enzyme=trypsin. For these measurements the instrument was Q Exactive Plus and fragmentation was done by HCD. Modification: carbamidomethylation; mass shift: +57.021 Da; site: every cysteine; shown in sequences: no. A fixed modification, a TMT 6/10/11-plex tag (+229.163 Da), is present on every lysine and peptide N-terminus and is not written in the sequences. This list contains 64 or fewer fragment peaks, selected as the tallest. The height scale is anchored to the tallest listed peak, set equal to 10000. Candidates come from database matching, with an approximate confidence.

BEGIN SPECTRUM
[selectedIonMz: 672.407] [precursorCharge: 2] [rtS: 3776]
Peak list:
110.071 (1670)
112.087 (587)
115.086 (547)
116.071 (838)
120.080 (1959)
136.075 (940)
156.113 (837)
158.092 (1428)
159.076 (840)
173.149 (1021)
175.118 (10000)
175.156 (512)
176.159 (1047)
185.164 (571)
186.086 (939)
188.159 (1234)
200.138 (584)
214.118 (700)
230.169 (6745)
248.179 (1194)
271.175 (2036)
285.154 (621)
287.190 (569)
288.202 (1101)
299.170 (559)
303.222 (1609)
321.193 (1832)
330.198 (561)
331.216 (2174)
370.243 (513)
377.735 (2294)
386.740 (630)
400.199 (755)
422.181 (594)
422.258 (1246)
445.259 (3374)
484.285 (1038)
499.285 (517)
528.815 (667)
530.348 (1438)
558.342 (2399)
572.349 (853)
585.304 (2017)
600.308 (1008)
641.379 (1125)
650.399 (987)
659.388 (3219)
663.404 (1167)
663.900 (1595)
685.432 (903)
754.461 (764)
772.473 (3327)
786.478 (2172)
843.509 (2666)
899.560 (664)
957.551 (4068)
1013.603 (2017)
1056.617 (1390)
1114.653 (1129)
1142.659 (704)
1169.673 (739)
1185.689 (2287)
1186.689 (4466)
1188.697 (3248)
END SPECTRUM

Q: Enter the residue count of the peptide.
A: 10 residues.

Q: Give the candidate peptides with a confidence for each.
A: {"TNITLANVIR": "90%"}

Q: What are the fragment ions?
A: y1 175.118; y2 288.202; y5 572.349; y6 685.432; y7 786.478; y8 899.560; y9 1013.603; b1 331.216; b2 445.259; b3 558.342; b4 659.388; b5 772.473; b6 843.509; b7 957.551; b8 1056.617; y1-NH3 158.092; y2-NH3 271.175; y3-NH3 370.243; y4-NH3 484.285; b4-H2O 641.379; b5-H2O 754.461; a1 303.222; a3 530.348; prec-H2O 2+ 663.404; prec-NH3 2+ 663.900; internal AN 186.086; internal NV 214.118; internal ANV 285.154; internal LAN 299.170; imm R-NH3 112.087; cleaved tag 230.169

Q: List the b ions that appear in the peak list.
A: b1, b2, b3, b4, b5, b6, b7 and b8.